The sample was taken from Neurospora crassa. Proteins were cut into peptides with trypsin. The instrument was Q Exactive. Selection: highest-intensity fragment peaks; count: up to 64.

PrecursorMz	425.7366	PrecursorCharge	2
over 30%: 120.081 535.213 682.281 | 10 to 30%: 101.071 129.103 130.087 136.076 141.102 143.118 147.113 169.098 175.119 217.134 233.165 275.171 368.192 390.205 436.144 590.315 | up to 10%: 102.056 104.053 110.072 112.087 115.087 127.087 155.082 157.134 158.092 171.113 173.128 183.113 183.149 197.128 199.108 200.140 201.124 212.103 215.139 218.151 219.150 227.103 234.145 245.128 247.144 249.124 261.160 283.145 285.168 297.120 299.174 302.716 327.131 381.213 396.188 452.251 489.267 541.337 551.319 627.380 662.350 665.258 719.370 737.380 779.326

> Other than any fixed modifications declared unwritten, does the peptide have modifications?
No.

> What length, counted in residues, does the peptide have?
It has 8 residues.

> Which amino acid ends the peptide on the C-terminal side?
The residue is lysine (K).

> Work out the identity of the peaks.
147.113 (y1+), 218.151 (y2+), 275.171 (y3+), 489.267 (y5+), 590.315 (y6+), 737.380 (y7+), 261.160 (b2+), 129.103 (y1-H2O+), 130.087 (y1-NH3+), 200.140 (y2-H2O+), 201.124 (y2-NH3+), 719.370 (y7-H2O+), 233.165 (a2+), 120.081 (imm(F))

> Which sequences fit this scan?
1. LFTVDGAK (prob. 0.99)

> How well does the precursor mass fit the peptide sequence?
Theoretical m/z = 425.7371, thus error = -1.1 ppm.

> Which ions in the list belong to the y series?
y1, y2, y3, y5, y6 and y7.